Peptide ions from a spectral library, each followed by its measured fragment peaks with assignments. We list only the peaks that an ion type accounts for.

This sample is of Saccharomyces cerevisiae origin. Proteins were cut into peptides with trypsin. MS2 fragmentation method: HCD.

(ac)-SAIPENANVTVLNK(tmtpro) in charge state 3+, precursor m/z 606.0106
```text
183.08; 56 = b2-H2O+
199.11; 9 = internal PE-CO
201.09; 7 = b2+
227.10; 25 = internal PE
286.18; 24 = a3+
305.21; 19 = cleaved tag
314.17; 14 = b3+
341.15; 36 = internal PEN
412.18; 28 = internal PENA
451.32; 83 = y1+
526.23; 29 = internal PENAN
548.34; 15 = y2-NH3+
565.36; 100 = y2+
625.29; 33 = internal PENANV
661.42; 9 = y3-NH3+
678.45; 76 = y3+
777.51; 34 = y4+
878.56; 57 = y5+
977.63; 12 = y6+
1091.67; 12 = y7+
```
Match confidence: high